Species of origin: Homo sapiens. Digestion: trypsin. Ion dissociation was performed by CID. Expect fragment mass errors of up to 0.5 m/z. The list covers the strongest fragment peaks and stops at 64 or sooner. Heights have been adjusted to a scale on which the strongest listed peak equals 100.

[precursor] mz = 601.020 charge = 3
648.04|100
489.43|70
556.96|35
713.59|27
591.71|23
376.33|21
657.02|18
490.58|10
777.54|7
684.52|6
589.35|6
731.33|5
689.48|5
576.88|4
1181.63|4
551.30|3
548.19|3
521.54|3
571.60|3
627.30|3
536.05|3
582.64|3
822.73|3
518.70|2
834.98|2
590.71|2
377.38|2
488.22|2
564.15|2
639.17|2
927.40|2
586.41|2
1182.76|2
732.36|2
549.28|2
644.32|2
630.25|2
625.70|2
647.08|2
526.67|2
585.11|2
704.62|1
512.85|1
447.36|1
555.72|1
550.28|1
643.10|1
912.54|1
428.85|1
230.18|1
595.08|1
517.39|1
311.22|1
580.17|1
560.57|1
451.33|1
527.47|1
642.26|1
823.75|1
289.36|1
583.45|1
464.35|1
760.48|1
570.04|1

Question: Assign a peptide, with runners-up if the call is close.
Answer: [TMT6plex]-DADLSPVNASIIK[TMT6plex] [0.99]

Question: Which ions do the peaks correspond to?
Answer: {"376.33": "y1", "377.38": "y1 iso1", "489.43": "y2", "490.58": "y2 iso1", "521.54": "b8(2+)", "536.05": "y8(2+)", "556.96": "b9(2+)", "591.71": "b10-H2O(2+)", "648.04": "b11-H2O(2+)", "657.02": "b11(2+)", "684.52": "y11-H2O(2+)", "689.48": "y4", "713.59": "b12(2+)", "731.33": "b5", "732.36": "b5 iso1", "1181.63": "b10-H2O", "1182.76": "b10-H2O iso1"}